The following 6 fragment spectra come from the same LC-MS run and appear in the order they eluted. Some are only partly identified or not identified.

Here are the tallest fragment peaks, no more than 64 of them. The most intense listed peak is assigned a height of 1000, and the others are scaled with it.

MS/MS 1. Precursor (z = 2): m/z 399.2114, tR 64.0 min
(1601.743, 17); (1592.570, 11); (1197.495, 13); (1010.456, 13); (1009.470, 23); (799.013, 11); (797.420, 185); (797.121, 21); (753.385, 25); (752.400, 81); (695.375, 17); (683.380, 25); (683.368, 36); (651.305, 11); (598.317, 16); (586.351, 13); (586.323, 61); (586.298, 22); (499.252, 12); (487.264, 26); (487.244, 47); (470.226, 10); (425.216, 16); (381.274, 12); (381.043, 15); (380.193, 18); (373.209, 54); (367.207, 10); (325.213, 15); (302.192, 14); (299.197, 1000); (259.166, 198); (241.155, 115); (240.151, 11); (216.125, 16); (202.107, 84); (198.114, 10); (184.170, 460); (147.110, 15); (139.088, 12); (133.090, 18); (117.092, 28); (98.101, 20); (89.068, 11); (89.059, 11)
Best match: (cam)-GPVNPEK (prob. 40%)
Fragment annotation:
(1601.743, 17) [unknown]; (1592.570, 11) [unknown]; (1197.495, 13) [unknown]; (1010.456, 13) [unknown]; (1009.470, 23) [unknown]; (799.013, 11) [unknown]; (797.420, 185) [unknown]; (797.121, 21) [unknown]; (753.385, 25) [unknown]; (752.400, 81) [unknown]; (695.375, 17) [unknown]; (683.380, 25) [unknown]; (683.368, 36) [y6]; (651.305, 11) [b6]; (598.317, 16) [unknown]; (586.351, 13) [unknown]; (586.323, 61) [y5]; (586.298, 22) [unknown]; (499.252, 12) [unknown]; (487.264, 26) [unknown]; (487.244, 47) [y4]; (470.226, 10) [y4-17]; (425.216, 16) [b4]; (381.274, 12) [unknown]; (381.043, 15) [unknown]; (380.193, 18) [unknown]; (373.209, 54) [y3]; (367.207, 10) [unknown]; (325.213, 15) [unknown]; (302.192, 14) [unknown]; (299.197, 1000) [unknown]; (259.166, 198) [unknown]; (241.155, 115) [unknown]; (240.151, 11) [unknown]; (216.125, 16) [unknown]; (202.107, 84) [unknown]; (198.114, 10) [unknown]; (184.170, 460) [unknown]; (147.110, 15) [y1]; (139.088, 12) [unknown]; (133.090, 18) [unknown]; (117.092, 28) [unknown]; (98.101, 20) [unknown]; (89.068, 11) [unknown]; (89.059, 11) [unknown]

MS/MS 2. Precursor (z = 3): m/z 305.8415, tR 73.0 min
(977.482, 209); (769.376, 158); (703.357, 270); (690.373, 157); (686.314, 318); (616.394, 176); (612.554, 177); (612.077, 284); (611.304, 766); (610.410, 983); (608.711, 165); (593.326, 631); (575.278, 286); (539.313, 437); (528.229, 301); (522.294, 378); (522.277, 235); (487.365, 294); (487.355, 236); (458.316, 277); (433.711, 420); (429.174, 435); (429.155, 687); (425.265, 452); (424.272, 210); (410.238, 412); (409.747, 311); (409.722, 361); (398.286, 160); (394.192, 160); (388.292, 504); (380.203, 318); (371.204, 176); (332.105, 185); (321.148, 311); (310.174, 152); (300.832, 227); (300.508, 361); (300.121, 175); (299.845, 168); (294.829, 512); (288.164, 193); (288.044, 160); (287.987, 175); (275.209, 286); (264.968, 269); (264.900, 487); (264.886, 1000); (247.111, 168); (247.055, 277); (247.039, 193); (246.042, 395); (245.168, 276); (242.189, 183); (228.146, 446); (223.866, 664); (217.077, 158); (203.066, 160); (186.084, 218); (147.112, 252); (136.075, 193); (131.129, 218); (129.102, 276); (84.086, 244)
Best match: PSDEVLKK (prob. 60%)
Fragment annotation:
(977.482, 209) [unknown]; (769.376, 158) [unknown]; (703.357, 270) [unknown]; (690.373, 157) [unknown]; (686.314, 318) [unknown]; (616.394, 176) [y5]; (612.554, 177) [unknown]; (612.077, 284) [unknown]; (611.304, 766) [unknown]; (610.410, 983) [unknown]; (608.711, 165) [unknown]; (593.326, 631) [unknown]; (575.278, 286) [unknown]; (539.313, 437) [unknown]; (528.229, 301) [b5]; (522.294, 378) [unknown]; (522.277, 235) [unknown]; (487.365, 294) [unknown]; (487.355, 236) [y4]; (458.316, 277) [unknown]; (433.711, 420) [unknown]; (429.174, 435) [unknown]; (429.155, 687) [b4]; (425.265, 452) [unknown]; (424.272, 210) [unknown]; (410.238, 412) [unknown]; (409.747, 311) [unknown]; (409.722, 361) [unknown]; (398.286, 160) [unknown]; (394.192, 160) [unknown]; (388.292, 504) [y3]; (380.203, 318) [unknown]; (371.204, 176) [unknown]; (332.105, 185) [unknown]; (321.148, 311) [unknown]; (310.174, 152) [unknown]; (300.832, 227) [unknown]; (300.508, 361) [unknown]; (300.121, 175) [b3]; (299.845, 168) [parent-18(3+)]; (294.829, 512) [unknown]; (288.164, 193) [unknown]; (288.044, 160) [unknown]; (287.987, 175) [unknown]; (275.209, 286) [y2]; (264.968, 269) [unknown]; (264.900, 487) [unknown]; (264.886, 1000) [unknown]; (247.111, 168) [unknown]; (247.055, 277) [unknown]; (247.039, 193) [unknown]; (246.042, 395) [unknown]; (245.168, 276) [unknown]; (242.189, 183) [unknown]; (228.146, 446) [unknown]; (223.866, 664) [unknown]; (217.077, 158) [unknown]; (203.066, 160) [unknown]; (186.084, 218) [unknown]; (147.112, 252) [y1]; (136.075, 193) [unknown]; (131.129, 218) [unknown]; (129.102, 276) [y1-18]; (84.086, 244) [unknown]

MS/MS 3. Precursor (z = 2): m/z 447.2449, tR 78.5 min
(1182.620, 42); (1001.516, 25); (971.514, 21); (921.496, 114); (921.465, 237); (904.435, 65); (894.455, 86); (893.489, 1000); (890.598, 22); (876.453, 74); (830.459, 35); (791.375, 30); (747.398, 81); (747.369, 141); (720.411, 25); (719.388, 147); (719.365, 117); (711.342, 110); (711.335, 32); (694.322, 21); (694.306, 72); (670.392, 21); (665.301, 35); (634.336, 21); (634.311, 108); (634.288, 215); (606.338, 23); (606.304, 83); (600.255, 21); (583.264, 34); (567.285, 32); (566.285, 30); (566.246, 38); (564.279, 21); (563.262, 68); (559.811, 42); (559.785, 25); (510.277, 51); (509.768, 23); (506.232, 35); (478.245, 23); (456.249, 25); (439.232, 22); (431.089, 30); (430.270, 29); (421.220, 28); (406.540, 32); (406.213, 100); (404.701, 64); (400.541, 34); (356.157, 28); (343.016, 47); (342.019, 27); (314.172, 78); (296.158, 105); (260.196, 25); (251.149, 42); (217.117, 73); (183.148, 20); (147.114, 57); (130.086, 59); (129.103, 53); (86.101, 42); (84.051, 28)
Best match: no peptide assigned

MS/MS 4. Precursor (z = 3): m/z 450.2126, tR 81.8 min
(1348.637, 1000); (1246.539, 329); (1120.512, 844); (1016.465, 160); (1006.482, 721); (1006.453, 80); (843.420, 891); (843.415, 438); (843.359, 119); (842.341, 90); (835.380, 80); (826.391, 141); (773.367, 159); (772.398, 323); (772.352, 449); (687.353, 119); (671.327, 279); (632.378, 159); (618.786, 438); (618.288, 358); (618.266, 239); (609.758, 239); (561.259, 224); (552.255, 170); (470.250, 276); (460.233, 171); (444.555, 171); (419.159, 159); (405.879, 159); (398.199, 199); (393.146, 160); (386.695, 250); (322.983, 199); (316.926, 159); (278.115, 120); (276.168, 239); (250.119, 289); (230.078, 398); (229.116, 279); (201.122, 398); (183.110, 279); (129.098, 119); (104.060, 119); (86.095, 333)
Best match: LDNYATNSH(cam)TR (prob. 90%)
Modified residues: carbamidomethylation on H9
Error: -0.6 ppm
Backbone bonds with an ion: 8 of 10
Fragment annotation:
(1348.637, 1000) [parent]; (1246.539, 329) [unknown]; (1120.512, 844) [y9]; (1016.465, 160) [unknown]; (1006.482, 721) [y8]; (1006.453, 80) [unknown]; (843.420, 891) [unknown]; (843.415, 438) [y7]; (843.359, 119) [unknown]; (842.341, 90) [unknown]; (835.380, 80) [unknown]; (826.391, 141) [y7-17]; (773.367, 159) [unknown]; (772.398, 323) [unknown]; (772.352, 449) [unknown]; (687.353, 119) [unknown]; (671.327, 279) [y5]; (632.378, 159) [unknown]; (618.786, 438) [unknown]; (618.288, 358) [unknown]; (618.266, 239) [y10(2+)]; (609.758, 239) [y10-17(2+)]; (561.259, 224) [unknown]; (552.255, 170) [y9-17(2+)]; (470.250, 276) [y3]; (460.233, 171) [unknown]; (444.555, 171) [unknown]; (419.159, 159) [unknown]; (405.879, 159) [unknown]; (398.199, 199) [unknown]; (393.146, 160) [internal DNY]; (386.695, 250) [y6(2+)]; (322.983, 199) [unknown]; (316.926, 159) [unknown]; (278.115, 120) [unknown]; (276.168, 239) [y2]; (250.119, 289) [unknown]; (230.078, 398) [unknown]; (229.116, 279) [b2]; (201.122, 398) [a2]; (183.110, 279) [unknown]; (129.098, 119) [unknown]; (104.060, 119) [unknown]; (86.095, 333) [immonium L/I]

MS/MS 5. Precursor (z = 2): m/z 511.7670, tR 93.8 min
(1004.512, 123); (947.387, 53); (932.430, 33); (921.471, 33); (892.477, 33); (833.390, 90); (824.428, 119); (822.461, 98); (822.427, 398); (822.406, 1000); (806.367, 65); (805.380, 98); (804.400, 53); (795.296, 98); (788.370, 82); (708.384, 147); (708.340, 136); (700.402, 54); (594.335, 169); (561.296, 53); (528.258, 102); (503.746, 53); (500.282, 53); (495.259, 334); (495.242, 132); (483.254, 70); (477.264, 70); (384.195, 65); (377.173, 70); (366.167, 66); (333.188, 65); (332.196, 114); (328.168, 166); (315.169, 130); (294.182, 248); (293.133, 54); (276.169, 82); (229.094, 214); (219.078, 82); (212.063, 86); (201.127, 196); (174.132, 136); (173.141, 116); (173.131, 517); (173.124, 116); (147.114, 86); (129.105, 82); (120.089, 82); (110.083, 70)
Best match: TVNNVYNAK (prob. 99%)
Modified residues: none
Error: +0.2 ppm
Backbone bonds with an ion: 8 of 8
Termini: one end was not made by the enzyme
Fragment annotation:
(1004.512, 123) [unknown]; (947.387, 53) [unknown]; (932.430, 33) [unknown]; (921.471, 33) [y8]; (892.477, 33) [unknown]; (833.390, 90) [unknown]; (824.428, 119) [unknown]; (822.461, 98) [unknown]; (822.427, 398) [unknown]; (822.406, 1000) [y7]; (806.367, 65) [unknown]; (805.380, 98) [b7]; (804.400, 53) [unknown]; (795.296, 98) [unknown]; (788.370, 82) [b7-17]; (708.384, 147) [y6]; (708.340, 136) [unknown]; (700.402, 54) [unknown]; (594.335, 169) [y5]; (561.296, 53) [unknown]; (528.258, 102) [unknown]; (503.746, 53) [unknown]; (500.282, 53) [unknown]; (495.259, 334) [y4]; (495.242, 132) [unknown]; (483.254, 70) [unknown]; (477.264, 70) [unknown]; (384.195, 65) [unknown]; (377.173, 70) [unknown]; (366.167, 66) [unknown]; (333.188, 65) [unknown]; (332.196, 114) [y3]; (328.168, 166) [unknown]; (315.169, 130) [b3]; (294.182, 248) [unknown]; (293.133, 54) [unknown]; (276.169, 82) [unknown]; (229.094, 214) [internal NN]; (219.078, 82) [unknown]; (212.063, 86) [unknown]; (201.127, 196) [b2]; (174.132, 136) [unknown]; (173.141, 116) [unknown]; (173.131, 517) [a2]; (173.124, 116) [unknown]; (147.114, 86) [y1]; (129.105, 82) [unknown]; (120.089, 82) [unknown]; (110.083, 70) [unknown]

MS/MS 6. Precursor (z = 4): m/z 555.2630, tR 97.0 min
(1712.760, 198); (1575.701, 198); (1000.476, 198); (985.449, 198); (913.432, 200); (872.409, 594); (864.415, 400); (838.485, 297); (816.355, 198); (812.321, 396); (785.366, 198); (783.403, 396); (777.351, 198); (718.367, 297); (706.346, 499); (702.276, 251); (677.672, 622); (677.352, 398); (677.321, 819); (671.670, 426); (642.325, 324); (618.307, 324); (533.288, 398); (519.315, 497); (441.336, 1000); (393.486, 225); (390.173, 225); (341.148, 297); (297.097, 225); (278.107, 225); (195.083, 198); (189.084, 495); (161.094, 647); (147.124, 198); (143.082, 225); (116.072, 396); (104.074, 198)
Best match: TSSTNYEKLH(cam)QSDHAESVK (prob. 25%); alternatively TSSTNYEK(cam)LHQSDHAESVK (prob. 10%)
Fragment annotation (top candidate):
(1712.760, 198) [unknown]; (1575.701, 198) [unknown]; (1000.476, 198) [y9]; (985.449, 198) [unknown]; (913.432, 200) [unknown]; (872.409, 594) [y8]; (864.415, 400) [y14(2+)]; (838.485, 297) [unknown]; (816.355, 198) [unknown]; (812.321, 396) [unknown]; (785.366, 198) [y7]; (783.403, 396) [unknown]; (777.351, 198) [unknown]; (718.367, 297) [y12(2+)]; (706.346, 499) [y18(3+)]; (702.276, 251) [unknown]; (677.672, 622) [unknown]; (677.352, 398) [unknown]; (677.321, 819) [y17(3+)]; (671.670, 426) [unknown]; (642.325, 324) [unknown]; (618.307, 324) [unknown]; (533.288, 398) [y5]; (519.315, 497) [unknown]; (441.336, 1000) [unknown]; (393.486, 225) [unknown]; (390.173, 225) [unknown]; (341.148, 297) [unknown]; (297.097, 225) [unknown]; (278.107, 225) [unknown]; (195.083, 198) [unknown]; (189.084, 495) [b2]; (161.094, 647) [a2]; (147.124, 198) [unknown]; (143.082, 225) [unknown]; (116.072, 396) [unknown]; (104.074, 198) [unknown]

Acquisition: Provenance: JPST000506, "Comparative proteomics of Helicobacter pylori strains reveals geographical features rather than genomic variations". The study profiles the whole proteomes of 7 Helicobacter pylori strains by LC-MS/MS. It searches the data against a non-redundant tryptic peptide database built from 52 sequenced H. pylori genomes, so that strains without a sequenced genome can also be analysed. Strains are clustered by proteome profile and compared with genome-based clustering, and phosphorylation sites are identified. Sample details: organism: Helicobacter pylori. Digestion enzyme: trypsin.